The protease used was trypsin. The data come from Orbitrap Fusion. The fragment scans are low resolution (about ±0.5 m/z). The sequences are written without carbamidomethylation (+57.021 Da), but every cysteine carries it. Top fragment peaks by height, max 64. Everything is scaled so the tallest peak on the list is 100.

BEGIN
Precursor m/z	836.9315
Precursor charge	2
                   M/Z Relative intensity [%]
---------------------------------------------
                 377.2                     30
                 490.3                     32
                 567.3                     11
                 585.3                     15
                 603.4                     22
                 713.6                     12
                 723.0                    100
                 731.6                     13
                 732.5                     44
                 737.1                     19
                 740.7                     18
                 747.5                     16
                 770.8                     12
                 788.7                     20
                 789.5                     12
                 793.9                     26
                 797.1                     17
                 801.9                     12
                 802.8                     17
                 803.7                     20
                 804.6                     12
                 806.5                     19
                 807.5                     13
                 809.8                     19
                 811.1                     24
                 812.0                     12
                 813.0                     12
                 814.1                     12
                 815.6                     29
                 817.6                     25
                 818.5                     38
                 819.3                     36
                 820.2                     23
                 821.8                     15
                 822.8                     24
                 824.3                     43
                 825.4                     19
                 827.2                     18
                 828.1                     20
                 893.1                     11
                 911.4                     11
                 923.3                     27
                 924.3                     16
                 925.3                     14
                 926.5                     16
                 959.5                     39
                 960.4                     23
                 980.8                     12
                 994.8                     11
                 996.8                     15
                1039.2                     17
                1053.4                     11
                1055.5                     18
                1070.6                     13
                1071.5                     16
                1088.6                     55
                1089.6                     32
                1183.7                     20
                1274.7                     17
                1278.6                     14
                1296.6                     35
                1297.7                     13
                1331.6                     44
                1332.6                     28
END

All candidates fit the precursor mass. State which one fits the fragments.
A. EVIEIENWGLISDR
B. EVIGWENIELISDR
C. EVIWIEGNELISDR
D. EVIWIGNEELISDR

Answer B: EVIGWENIELISDR. Matched b and y fragment ions: 12 for A, 14 for B, 11 for C and 10 for D.

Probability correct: 0.99
Interpreted peaks:
- 377.2: y3
- 490.3: y4
- 567.3: b5-18
- 585.3: b5
- 603.4: y5
- 723.0: y12^2
- 732.5: y6
- 828.1: precursor-18^2
- 959.5: y8
- 960.4: y8 13C
- 1053.4: b9-17
- 1070.6: b9 or y9-18
- 1088.6: y9
- 1089.6: y9 13C
- 1183.7: b10
- 1274.7: y10
- 1278.6: b11-18
- 1296.6: b11
- 1297.7: b11 13C
- 1331.6: y11
- 1332.6: y11 13C